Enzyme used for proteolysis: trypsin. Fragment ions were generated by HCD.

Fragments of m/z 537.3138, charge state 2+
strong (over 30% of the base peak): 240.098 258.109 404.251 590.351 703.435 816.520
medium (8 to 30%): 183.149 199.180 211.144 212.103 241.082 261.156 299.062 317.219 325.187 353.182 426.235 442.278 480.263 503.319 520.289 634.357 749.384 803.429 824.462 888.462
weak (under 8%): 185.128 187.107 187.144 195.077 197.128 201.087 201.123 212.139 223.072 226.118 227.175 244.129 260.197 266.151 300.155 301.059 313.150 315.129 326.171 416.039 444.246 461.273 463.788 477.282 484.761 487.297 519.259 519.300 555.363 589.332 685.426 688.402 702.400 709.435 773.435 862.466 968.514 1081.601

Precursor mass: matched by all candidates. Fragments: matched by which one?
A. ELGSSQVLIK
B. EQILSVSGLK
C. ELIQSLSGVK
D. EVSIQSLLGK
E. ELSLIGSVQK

Result: B, EQILSVSGLK. Matched b and y ions per candidate: 2 for A, 8 for B, 2 for C, 1 for D and 1 for E.

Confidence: confident
Peaks accounted for: 187.107 is internal-SV, 199.180 is internal-IL-CO, 201.123 is internal-LS, 226.118 is internal-VSG-H2O, 227.175 is internal-IL, 240.098 is b2-H2O, 241.082 is b2-NH3, 244.129 is internal-VSG, 258.109 is b2, 260.197 is y2, 317.219 is y3, 353.182 is b3-H2O, 404.251 is y4, 463.788 is y9-H2O++, 503.319 is y5, 590.351 is y6, 685.426 is y7-H2O, 703.435 is y7, 816.520 is y8
Probably co-isolated: AIDAM(+15.99)IPIGR [z=2] - 185.128 is b2, 300.155 is b3, 442.278 is y4, 555.363 is y5, 702.400 is y6, 773.435 is y7, 888.462 is y8